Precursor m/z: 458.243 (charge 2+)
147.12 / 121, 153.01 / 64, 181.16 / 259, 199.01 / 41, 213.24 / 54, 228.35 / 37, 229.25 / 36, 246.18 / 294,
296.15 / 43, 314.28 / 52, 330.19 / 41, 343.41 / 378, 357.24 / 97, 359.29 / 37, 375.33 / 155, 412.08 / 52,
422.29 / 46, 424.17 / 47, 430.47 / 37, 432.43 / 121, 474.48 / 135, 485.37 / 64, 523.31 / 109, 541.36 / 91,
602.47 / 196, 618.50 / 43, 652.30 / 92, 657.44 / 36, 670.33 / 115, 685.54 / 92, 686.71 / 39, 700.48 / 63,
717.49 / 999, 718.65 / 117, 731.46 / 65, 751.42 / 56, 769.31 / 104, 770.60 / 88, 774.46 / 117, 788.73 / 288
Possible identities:
#1 [Acetyl]-VGDQVEVK (low)
Precursor neutral mass: 914.471 Da
Fragment matches: {"y6": 717.49, "y2": 246.18, "b2-H2O": 181.16, "y5": 602.47, "y3": 375.33, "y4": 474.48, "y1": 147.12, "y7": 774.46, "y6 13C": 718.65, "b6": 670.33, "b5-H2O": 523.31, "b7": 769.31, "y3-H2O": 357.24, "b6-H2O": 652.30, "b5": 541.36, "y6-NH3": 700.48, "b7-H2O": 751.42, "b3": 314.28, "b4-H2O": 424.17, "b3-H2O": 296.15, "y6^2": 359.29}

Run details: The specimen is from Bacillus subtilis subsp. subtilis str. 168. The study looks for new ribosome rescue factors in Bacillus subtilis and identifies YlmH as a ribosome-associated quality control factor. Proteomics of anti-FLAG pull-downs (YlmH-FLAG, other tagged proteins and an untagged control) confirmed that YlmH co-purifies with 50S ribosomal subunit proteins. Sample conditions: strain: 168; material: cells; medium: LB; extract: anti-FLAG affinity pull-down, in-gel tryptic digest. For digestion, trypsin was used. Which instrument? Q Exactive Plus. Fragments were measured at unit resolution, so match them within 0.5 m/z.